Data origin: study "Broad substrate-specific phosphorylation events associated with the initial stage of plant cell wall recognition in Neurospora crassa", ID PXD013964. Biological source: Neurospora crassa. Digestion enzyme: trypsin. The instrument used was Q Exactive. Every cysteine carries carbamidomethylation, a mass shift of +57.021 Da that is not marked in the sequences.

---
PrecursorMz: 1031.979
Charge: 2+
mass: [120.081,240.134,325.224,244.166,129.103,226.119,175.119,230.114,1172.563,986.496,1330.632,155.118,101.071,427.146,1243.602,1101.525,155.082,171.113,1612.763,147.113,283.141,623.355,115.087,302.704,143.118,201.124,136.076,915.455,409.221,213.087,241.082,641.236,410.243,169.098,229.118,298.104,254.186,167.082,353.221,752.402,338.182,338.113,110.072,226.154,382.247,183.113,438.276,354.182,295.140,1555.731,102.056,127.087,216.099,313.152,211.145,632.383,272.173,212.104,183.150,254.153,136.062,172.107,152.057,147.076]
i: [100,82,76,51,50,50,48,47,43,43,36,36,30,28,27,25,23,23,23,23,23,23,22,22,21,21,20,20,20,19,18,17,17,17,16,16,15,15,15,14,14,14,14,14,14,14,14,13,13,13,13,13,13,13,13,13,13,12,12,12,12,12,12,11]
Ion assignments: 175.119: y1 +R | 338.182: y2 +Y | 409.221: y3 +A | 623.355: y5 +TL | 752.402: y6 +E | 915.455: y7 +Y | 986.496: y8 +A | 1101.525: y9 +D | 1172.563: y10 +A | 1243.602: y11 +A | 1330.632: y12 +S | 1555.731: y14 +PQ | 1612.763: y15 +G | 171.113: b2 +AV | 338.113: b3 +S[+79.9663] | 240.134: b3-98 | 353.221: b4-98 | 410.243: b5-98 | 143.118: a2 | 212.104: internal SAA-18 | 230.114: internal SAA | 283.141: internal GPQ | 295.140: internal PQS-18 | 313.152: internal PQS | 101.071: immonium Q | 102.056: immonium E | 136.076: immonium Y
Top hit: AVS[+79.9663]IGPQSAADAYETLAYR 0.99
Calculated mass: 2061.9409 Da | Matched intensity: 45% | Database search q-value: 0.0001